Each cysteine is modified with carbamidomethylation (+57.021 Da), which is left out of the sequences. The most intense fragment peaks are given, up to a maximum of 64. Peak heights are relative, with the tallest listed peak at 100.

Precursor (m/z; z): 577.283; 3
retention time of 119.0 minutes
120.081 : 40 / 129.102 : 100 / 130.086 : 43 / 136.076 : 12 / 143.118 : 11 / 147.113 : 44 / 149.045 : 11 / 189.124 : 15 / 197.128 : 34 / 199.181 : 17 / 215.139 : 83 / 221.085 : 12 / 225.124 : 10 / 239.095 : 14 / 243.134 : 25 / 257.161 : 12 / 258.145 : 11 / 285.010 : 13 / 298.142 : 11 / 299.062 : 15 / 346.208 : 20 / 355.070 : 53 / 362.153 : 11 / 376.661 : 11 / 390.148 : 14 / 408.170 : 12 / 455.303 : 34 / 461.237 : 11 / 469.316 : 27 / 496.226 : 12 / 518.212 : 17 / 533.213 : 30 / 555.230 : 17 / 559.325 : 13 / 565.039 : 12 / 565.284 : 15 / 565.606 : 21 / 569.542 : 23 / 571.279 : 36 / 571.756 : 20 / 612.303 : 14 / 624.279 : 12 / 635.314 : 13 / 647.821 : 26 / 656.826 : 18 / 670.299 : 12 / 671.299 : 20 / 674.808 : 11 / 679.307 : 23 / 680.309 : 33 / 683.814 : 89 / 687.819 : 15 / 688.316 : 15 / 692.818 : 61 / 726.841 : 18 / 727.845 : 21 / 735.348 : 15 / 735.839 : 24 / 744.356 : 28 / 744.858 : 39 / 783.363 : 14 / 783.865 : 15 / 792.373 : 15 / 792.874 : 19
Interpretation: ELLQTELSGFLDAQK with a calcium ion in place of two protons (+37.947 Da) (unlocalised)
Probability: 0.40
Ions assigned:
120.081 → imm. F
129.102 → y_1-18
130.086 → y_1-17
147.113 → y_1
215.139 → a_2
225.124 → b_2-18
243.134 → b_2
257.161 → y_2-18
258.145 → y_2-17
346.208 → y_3
461.237 → y_4
571.279 → precursor-18(3+)
679.307 → y_12-17(2+)
687.819 → y_12(2+)
688.316 → y_12(2+) M+1
735.348 → y_13-18(2+)
735.839 → y_13-17(2+)
744.356 → y_13(2+)
744.858 → y_13(2+) M+1

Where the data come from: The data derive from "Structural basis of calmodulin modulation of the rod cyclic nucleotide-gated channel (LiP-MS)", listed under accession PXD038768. The sample was sourced from Bos taurus. Recorded for this sample: material: rod outer segment membranes. Peptides were produced with trypsin as the protease. These are HCD spectra acquired on Orbitrap Exploris 480.